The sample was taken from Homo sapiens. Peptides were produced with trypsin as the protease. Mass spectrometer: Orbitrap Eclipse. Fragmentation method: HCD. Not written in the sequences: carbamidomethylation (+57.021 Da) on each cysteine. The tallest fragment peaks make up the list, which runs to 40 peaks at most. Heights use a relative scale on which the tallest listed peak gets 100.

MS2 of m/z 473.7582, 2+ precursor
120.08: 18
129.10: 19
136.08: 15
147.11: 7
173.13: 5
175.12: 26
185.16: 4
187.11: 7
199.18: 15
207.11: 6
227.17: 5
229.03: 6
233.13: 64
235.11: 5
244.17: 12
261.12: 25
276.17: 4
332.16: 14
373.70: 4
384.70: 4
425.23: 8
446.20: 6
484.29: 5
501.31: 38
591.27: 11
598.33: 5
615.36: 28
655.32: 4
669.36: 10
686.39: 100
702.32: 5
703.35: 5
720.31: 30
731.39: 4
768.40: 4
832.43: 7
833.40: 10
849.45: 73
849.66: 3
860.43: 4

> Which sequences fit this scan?
* PYANPTKR (prob. 99%)

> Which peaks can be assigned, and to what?
175.12: y1
501.31: y4
615.36: y5
686.39: y6
849.45: y7
425.23: y7(2+)
261.12: b2
332.16: b3
446.20: b4
484.29: y4-NH3
598.33: y5-NH3
669.36: y6-NH3
832.43: y7-NH3
233.13: a2
207.11: internal YA-CO
235.11: internal YA
136.08: Imm-Y

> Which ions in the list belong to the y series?
y1, y4, y5, y6 and y7.

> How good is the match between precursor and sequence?
Calculated m/z: 473.7589; error: -1.4 ppm.

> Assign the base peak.
That's y6 at m/z 686.39, in other words the last 6 residues (ANPTKR), charge 1+.

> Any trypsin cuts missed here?
Missed after K7; count 1.